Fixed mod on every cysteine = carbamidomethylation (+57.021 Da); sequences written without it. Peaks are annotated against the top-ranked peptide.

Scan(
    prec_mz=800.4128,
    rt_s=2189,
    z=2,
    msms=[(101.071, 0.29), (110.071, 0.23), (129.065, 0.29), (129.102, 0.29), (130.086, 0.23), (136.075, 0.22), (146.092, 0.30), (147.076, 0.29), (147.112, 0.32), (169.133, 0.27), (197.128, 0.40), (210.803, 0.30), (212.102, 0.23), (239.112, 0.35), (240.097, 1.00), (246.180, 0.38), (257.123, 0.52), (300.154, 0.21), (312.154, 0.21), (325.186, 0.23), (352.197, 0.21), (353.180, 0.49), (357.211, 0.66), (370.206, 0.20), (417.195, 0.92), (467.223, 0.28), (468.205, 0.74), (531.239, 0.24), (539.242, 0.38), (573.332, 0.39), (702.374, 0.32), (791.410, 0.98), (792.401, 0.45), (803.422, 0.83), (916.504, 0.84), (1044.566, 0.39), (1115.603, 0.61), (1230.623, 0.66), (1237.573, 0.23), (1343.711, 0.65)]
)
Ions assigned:
101.071 → a1+
129.102 → y1-H2O+
130.086 → y1-NH3+
147.112 → y1+
239.112 → b2-H2O+
240.097 → b2-NH3+
246.180 → y2+
257.123 → b2+
300.154 → LDA internal
352.197 → b3-H2O+
353.180 → b3-NH3+
370.206 → b3+
467.223 → b4-H2O+
468.205 → b4-NH3+
539.242 → b5-NH3+
573.332 → y5+
702.374 → y6+
791.410 → prec-H2O++
803.422 → y7+
916.504 → y8+
1044.566 → y9+
1115.603 → y10+
1230.623 → y11+
1237.573 → b11-H2O+
1343.711 → y12+
Assignment: QQLDAQLTENNVVK
Assignment confidence: good
Also possible: nothing close
Modifications: none; Chemical formula: C67H114N20O25; Precursor error: -9.6 ppm; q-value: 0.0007; From protein: Prefoldin subunit 6-like (LOC116308233, A0A6P8J478); Neutral mass: 1598.811 Da; Residues the ladder does not order: N10-V12

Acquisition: The biological material was derived from Actinia fragacea. Digested with trypsin. Instrument and fragmentation method: Q Exactive HF, HCD.